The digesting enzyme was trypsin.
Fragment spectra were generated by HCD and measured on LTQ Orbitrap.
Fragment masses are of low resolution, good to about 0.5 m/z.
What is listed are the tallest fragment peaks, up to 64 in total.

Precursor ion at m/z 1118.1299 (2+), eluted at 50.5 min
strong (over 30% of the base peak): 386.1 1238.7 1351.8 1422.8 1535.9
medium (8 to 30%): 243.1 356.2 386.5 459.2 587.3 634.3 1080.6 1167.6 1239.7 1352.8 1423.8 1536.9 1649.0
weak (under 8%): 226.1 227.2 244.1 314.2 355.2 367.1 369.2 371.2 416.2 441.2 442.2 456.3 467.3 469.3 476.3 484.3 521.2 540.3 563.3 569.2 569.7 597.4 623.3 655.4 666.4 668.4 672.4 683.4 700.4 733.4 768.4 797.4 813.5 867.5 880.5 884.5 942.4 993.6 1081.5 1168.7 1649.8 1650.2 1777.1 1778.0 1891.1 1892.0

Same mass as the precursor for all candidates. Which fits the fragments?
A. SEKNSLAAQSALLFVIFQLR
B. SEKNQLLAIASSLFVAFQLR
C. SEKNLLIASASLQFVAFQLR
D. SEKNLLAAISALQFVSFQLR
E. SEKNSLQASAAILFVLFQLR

Answer: B
Matching the b and y ions to the spectrum gives 5 for A, 21 for B, 8 for C, 5 for D and 5 for E.

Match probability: 0.99
Peak identities: 416.2 y3, 441.2 b4-H2O, 442.2 b4-NH3, 459.2 b4, 563.3 y4, 569.2 b5-H2O, 587.3 b5, 634.3 y5, 672.4 a6, 683.4 b6-NH3, 700.4 b6, 733.4 y6, 768.4 y14^2, 813.5 b7, 867.5 b8-NH3, 880.5 y7, 884.5 b8, 993.6 y8, 1080.6 y9, 1081.5 y9 M+1, 1167.6 y10, 1168.7 y10 M+1, 1238.7 y11, 1239.7 y11 M+1, 1351.8 y12, 1352.8 y12 M+1, 1422.8 y13, 1423.8 y13 M+1, 1535.9 y14, 1536.9 y14 M+1, 1649.0 y15, 1649.8 y15 M+1, 1777.1 y16, 1778.0 y16 M+1, 1891.1 y17, 1892.0 y17 M+1